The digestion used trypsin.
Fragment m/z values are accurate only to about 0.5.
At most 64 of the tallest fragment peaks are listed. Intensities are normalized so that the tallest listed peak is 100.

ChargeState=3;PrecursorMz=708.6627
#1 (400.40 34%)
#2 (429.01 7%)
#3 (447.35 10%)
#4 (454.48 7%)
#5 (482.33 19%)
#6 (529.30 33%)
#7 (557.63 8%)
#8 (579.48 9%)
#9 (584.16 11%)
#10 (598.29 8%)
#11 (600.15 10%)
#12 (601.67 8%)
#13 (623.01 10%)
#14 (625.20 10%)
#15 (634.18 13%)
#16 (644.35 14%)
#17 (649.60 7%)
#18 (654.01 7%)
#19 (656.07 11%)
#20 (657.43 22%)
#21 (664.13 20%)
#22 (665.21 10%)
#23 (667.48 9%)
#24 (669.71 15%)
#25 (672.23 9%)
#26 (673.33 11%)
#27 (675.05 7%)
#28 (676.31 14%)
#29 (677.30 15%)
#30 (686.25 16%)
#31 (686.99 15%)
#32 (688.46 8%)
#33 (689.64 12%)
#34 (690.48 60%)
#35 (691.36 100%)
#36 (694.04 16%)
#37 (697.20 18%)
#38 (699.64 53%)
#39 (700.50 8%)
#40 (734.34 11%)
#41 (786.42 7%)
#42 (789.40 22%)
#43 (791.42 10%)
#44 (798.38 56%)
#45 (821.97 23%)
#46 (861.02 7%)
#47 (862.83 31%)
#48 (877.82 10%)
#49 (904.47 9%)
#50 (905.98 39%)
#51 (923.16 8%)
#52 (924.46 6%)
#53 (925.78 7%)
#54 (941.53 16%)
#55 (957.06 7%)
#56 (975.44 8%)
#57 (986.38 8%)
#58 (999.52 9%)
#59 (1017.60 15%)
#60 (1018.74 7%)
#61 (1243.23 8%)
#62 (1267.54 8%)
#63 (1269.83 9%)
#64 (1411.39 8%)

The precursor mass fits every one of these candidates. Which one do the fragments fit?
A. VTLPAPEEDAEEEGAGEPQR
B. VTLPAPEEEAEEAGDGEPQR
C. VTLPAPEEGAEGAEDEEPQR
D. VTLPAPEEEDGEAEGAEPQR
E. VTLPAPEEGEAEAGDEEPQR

VTLPAPEEEDGEAEGAEPQR (D).

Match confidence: secure, 99%
Annotated peaks: 690.48 = b7-H2O+; 798.38 = b16++; 905.98 = y17++; 400.40 = y3+; 529.30 = y4+; 862.83 = b17++; 821.97 = y15++; 657.43 = y6+; 789.40 = b16-H2O++; 482.33 = b5+; 644.35 = y12++; 734.34 = b14++; 600.15 = y5+; 579.48 = b6+; 975.44 = b19++; 1267.54 = b12+; 986.38 = y9+; 454.48 = a5+; 786.42 = y7+